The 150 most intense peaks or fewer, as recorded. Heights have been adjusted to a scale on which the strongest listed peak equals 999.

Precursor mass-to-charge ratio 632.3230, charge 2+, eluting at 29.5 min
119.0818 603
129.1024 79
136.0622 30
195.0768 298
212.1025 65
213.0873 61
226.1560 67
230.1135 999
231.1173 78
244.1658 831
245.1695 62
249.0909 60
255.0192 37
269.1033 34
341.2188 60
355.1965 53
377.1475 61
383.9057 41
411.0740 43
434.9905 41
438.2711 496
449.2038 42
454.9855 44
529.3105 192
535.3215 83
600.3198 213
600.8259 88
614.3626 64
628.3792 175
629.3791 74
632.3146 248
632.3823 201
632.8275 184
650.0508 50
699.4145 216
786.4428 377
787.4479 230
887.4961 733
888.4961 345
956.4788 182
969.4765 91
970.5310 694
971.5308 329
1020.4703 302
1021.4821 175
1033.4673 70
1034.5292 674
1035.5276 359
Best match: TQM[Oxidation]TSAVREPK - 0.99
Theoretical neutral mass: 1262.6289 Da | Explained intensity: 74% | Bond coverage: 7 of 10 | Protein's organism: Homo sapiens | Measured neutral mass: 1262.631 Da | Order taken from the database: T1-Q2, R8-E9, P10-K11
What each peak is: y_1-H2O = 129.1024; b_2-H2O = 212.1025; b_2-NH3 = 213.0873; y_2-H2O = 226.1560; b_2 = 230.1135; b_2 iso1 = 231.1173; y_2 = 244.1658; y_2 iso1 = 245.1695; internal M[Oxidation]T = 249.0909; y_3-H2O = 355.1965; b_3 = 377.1475; y_4 = 529.3105; precursor-CH4SO++ = 600.3198; precursor-CH4SO++ iso1 = 600.8259; y_5 = 628.3792; y_5 iso1 = 629.3791; y_6 = 699.4145; y_7 = 786.4428; y_7 iso1 = 787.4479; y_8 = 887.4961; y_8 iso1 = 888.4961; b_9-CH4SO = 956.4788; y_9-CH4SO = 970.5310; y_9-CH4SO iso1 = 971.5308; b_9 = 1020.4703; b_9 iso1 = 1021.4821; y_9 = 1034.5292; y_9 iso1 = 1035.5276

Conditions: The sample was taken from Homo sapiens. Experimental condition: strain: HEK293T; material: cells; method: Q Exactive, data-dependent MS/MS. For digestion, trypsin was used. Tandem mass spectra were obtained by HCD.